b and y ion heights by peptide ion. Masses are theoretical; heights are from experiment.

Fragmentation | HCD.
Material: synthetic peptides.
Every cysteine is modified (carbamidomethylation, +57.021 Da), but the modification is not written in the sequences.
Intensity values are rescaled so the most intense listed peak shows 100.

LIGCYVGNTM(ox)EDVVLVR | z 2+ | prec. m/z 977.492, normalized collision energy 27
175.119:20 y1,
227.175:11 b2,
274.187:13 y2,
284.197:5 b3,
387.271:34 y3,
444.228:12 b4,
486.340:18 y4,
585.408:11 y5,
607.291:11 b5,
674.350:5 y12^2,
700.435:8 y6,
706.359:16 b6,
755.882:6 y13^2,
829.478:8 y7,
835.897:4 y14^2,
864.408:9 y15^2,
877.424:3 b8,
920.950:3 y16^2,
976.513:13 y8,
1077.561:17 y9,
1191.604:17 y10,
1248.625:100 y11,
1347.694:31 y12,
1468.645:1 b13,
1510.757:15 y13,
1567.713:2 b14,
1727.809:7 y15

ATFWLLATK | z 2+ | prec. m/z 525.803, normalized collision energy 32
147.113:12 y1,
173.092:34 b2,
248.160:19 y2,
319.198:31 y3,
320.160:2 b3,
366.226:2 y6^2,
432.282:42 y4,
439.760:13 y7^2,
506.240:4 b4,
545.366:85 y5,
619.324:2 b5,
731.445:100 y6,
878.513:68 y7,
979.561:5 y8

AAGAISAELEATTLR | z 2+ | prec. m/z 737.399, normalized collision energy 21
143.081:2 b2,
175.119:5 y1,
200.103:7 b3,
271.140:48 b4,
288.203:5 y2,
384.224:49 b5,
389.251:13 y3,
471.256:13 b6,
490.298:16 y4,
542.293:11 b7,
561.336:20 y5,
602.333:7 y11^2,
637.851:2 y12^2,
666.362:6 y13^2,
671.336:14 b8,
690.378:28 y6,
701.880:2 y14^2,
784.420:12 b9,
803.462:25 y7,
913.463:9 b10,
932.505:34 y8,
984.500:7 b11,
1003.542:31 y9,
1085.547:4 b12,
1090.574:100 y10,
1203.658:28 y11,
1331.717:2 y13